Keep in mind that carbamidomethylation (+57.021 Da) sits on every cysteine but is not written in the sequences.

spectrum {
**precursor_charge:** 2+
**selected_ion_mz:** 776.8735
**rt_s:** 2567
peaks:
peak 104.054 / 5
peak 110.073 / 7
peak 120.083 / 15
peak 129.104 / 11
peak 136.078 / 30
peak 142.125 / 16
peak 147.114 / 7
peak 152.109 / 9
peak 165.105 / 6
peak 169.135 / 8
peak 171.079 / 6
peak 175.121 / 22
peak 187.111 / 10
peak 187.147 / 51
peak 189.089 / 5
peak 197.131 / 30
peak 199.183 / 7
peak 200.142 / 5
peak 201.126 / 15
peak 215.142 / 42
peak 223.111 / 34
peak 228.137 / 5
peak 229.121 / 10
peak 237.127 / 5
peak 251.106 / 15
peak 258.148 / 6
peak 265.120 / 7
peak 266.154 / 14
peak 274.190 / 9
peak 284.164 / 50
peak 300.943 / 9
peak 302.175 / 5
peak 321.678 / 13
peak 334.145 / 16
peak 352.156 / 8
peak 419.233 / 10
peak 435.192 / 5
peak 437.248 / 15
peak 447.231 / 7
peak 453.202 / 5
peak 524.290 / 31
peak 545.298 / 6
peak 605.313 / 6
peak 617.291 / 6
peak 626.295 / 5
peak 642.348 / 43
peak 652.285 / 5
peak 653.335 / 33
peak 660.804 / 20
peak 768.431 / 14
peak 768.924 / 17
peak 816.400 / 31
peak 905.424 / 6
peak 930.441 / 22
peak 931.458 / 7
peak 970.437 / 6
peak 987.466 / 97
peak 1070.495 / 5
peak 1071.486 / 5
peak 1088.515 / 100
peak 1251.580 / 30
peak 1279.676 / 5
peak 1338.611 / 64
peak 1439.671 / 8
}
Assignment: LTSYTGNYESYVR
Assignment confidence: highly likely
Runners-up: -
Mods: none | Calculated monoisotopic mass: 1551.7205 Da | Matched intensity: 72% | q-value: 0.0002 | Species: Carnobacterium maltaromaticum | Observed mass: 1551.732 Da
Interpreted peaks: 1088.52: y9 | 987.47: y8 | 1338.61: y11 | 187.15: a2 | 284.16: b3-H2O | 215.14: b2 | 223.11: int SY-CO | 653.34: y5 | 816.40: y6 | 524.29: y4 | 197.13: b2-H2O | 136.08: immonium Y | 1251.58: y10 | 175.12: y1 | 930.44: y7 | 660.80: y11-H2O^2+ | 334.15: int TSY-H2O | 251.11: int SY | 274.19: y2 | 1439.67: y12 | 352.16: int TSY | 447.23: b4-H2O | 265.12: int YT | 617.29: y10-H2O^2+ | 171.08: int TS-H2O | 970.44: y8-NH3 | 1071.49: y9-NH3 | 237.13: int YT-CO | 302.18: b3 | 1070.50: y9-H2O | 626.30: y10^2+ | 453.20: int TSYT | 189.09: int TS

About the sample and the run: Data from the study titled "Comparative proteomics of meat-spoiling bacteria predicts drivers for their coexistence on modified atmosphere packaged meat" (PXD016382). Sample details: material: bacterial cells; medium: meat simulation medium; time: exponential growth phase. The protease used was trypsin. Fragmentation by HCD; spectra measured on Q Exactive HF-X.